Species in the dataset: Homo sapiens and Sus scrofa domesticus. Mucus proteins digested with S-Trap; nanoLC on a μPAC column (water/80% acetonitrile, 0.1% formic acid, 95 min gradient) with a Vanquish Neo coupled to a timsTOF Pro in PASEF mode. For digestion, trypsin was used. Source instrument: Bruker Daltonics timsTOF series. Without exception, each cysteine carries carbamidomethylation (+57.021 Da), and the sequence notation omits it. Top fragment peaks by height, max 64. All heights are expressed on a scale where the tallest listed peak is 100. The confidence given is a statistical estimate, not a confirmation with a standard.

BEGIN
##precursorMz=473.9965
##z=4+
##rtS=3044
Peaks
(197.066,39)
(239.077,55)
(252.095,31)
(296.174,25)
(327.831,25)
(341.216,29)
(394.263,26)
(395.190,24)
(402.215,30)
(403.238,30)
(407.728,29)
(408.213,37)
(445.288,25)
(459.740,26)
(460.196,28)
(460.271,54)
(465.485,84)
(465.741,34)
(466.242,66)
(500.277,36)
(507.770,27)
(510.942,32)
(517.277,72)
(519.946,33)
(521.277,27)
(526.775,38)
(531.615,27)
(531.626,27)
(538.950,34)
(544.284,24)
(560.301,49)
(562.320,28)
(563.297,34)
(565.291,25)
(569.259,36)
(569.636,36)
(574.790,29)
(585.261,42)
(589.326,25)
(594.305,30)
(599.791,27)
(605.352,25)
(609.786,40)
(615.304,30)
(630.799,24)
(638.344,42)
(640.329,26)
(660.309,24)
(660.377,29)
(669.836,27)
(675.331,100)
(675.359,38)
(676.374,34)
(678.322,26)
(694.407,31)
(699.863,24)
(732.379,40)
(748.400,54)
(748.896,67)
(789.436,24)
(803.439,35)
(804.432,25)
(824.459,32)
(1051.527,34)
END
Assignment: WNPPRPDINKDDLQGK [0.90]
Modifications: none
Molecular formula: C83H129N25O26
Bonds covered: 7 of 15
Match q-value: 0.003
Precursor neutral mass: 1891.957 Da
Explained peaks: y7++ (402.215); y14+++ (531.615); y5 (560.301); y15+++ (569.636); y6 (675.331); y12++ (699.863); b6 (748.400); y7 (803.439)